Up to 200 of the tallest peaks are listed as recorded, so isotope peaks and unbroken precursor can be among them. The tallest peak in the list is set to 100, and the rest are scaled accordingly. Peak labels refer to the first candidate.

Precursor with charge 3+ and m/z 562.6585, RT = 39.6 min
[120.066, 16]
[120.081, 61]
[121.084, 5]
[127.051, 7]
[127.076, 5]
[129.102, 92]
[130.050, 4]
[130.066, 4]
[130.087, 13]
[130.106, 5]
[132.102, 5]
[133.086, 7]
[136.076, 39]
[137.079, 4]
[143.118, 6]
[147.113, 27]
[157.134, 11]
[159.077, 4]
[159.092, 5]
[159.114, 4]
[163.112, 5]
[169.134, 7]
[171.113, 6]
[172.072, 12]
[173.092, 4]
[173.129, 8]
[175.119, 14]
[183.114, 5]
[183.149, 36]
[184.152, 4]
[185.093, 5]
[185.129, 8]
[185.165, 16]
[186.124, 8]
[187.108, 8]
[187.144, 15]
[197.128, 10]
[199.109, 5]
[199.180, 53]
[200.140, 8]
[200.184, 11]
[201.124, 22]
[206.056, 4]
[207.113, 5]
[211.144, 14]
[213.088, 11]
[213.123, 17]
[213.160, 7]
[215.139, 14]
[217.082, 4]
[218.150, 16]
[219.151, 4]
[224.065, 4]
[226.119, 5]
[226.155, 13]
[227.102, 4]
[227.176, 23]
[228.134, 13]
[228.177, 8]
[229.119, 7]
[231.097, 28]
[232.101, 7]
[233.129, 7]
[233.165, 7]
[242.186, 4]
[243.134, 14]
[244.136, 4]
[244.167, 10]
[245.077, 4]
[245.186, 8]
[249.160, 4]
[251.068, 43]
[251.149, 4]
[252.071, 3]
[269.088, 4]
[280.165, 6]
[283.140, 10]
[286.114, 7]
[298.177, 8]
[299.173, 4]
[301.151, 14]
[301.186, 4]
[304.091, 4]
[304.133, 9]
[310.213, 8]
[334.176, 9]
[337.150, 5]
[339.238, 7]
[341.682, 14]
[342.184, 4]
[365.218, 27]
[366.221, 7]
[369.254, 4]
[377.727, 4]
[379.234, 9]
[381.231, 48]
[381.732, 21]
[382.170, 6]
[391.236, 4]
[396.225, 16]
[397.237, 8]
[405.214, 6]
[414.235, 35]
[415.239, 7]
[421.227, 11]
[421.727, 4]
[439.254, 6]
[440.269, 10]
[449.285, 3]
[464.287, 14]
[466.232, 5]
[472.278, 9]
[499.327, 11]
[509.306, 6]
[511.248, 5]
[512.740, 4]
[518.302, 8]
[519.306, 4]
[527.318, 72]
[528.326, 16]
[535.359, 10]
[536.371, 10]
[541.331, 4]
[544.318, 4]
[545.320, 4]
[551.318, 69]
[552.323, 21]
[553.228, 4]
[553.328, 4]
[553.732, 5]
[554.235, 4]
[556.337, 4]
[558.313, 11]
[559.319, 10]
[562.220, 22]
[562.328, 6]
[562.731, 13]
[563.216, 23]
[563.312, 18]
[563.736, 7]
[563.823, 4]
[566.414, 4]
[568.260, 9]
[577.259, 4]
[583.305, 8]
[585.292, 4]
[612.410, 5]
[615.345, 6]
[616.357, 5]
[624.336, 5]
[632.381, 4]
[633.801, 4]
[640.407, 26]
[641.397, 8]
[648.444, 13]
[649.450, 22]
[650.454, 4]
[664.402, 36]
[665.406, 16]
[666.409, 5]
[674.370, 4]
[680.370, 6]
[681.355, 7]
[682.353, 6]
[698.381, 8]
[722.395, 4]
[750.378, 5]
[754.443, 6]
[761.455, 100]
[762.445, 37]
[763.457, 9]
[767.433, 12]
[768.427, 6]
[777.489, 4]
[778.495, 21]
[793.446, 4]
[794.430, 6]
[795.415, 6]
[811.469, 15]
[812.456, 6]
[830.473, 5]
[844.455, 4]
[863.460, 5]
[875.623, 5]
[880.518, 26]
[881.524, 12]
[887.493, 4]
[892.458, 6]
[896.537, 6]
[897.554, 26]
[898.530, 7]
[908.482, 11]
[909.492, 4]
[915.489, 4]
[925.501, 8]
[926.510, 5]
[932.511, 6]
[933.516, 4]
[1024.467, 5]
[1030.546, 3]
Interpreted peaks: 120.081: Imm-F, 121.084: Imm-F 13C, 129.102: y1-H2O, 130.087: y1-NH3, 147.113: y1, 183.114: y3^2+, 199.109: b4-NH3^2+, 200.140: y2-H2O, 201.124: y2-NH3, 218.150: y2, 219.151: y2 13C, 280.165: int(PIS-H2O), 283.140: b3-H2O, 286.114: int(NGN), 298.177: int(PIS), 301.151: b3, 334.176: int(SVF), 365.218: y3, 366.221: y3 13C, 377.727: b7^2+, 381.231: y7^2+, 381.732: y7^2+ 13C, 396.225: b4-H2O, 405.214: int(SVFA), 414.235: b4, 415.239: b4 13C, 464.287: y4, 499.327: a5, 509.306: b5-H2O, 527.318: b5, 528.326: b5 13C, 551.318: y5, 552.323: y5 13C, 553.328: y5 13C2, 612.410: a6, 615.345: int(PISVFA), 640.407: b6, 664.402: y6, 665.406: y6 13C, 666.409: y6 13C2, 754.443: b7, 761.455: y7, 811.469: b8, 908.482: b9-NH3, 909.492: b9-NH3 13C, 915.489: y9-NH3, 925.501: b9, 926.510: b9 13C, 932.511: y9, 933.516: y9 13C
Ranked matches:
  DGKLIINGNPISVFAK	very high
Elemental formula: C77H128N20O22
Precursor error: +1.5 ppm
Cleavages seen: 13 of 15
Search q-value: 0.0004
Source protein: Glyceraldehyde-3-phosphate dehydrogenase (PMEA_00016227, A0AAU9X3G9)
Measured neutral mass: 1684.954 Da

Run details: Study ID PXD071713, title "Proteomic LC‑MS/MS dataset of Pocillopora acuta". The material is from Pocillopora acuta. The sample: material: whole larvae (pool of 10); time: planula larva. Protease: trypsin. Peptides were fragmented with HCD and the spectra were recorded on Q Exactive HF.